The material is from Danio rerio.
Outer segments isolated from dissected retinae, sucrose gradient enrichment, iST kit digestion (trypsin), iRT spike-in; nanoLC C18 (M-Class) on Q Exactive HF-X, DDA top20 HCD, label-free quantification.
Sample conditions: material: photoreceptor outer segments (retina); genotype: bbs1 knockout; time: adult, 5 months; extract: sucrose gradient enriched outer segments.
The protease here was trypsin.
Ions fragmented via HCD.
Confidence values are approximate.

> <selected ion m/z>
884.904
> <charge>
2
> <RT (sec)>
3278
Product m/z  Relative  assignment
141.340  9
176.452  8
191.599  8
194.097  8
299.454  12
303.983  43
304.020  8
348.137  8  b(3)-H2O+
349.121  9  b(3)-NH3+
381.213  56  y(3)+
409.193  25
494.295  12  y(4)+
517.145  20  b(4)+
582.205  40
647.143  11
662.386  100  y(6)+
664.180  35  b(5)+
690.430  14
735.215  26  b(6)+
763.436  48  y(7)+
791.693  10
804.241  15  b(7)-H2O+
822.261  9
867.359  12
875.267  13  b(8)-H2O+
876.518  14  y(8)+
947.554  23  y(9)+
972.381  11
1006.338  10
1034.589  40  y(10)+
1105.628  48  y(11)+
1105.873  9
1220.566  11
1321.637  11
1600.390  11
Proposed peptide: HNNC(+47.98)M(+15.99)ASALTPAIYAK - fairly confident
Formula: C73H117N21O26S2; Calculated monoisotopic mass: 1767.7920 Da; Share of listed intensity explained: 62%; Order taken from the database: H1-C4, P11-A12, Y14-K16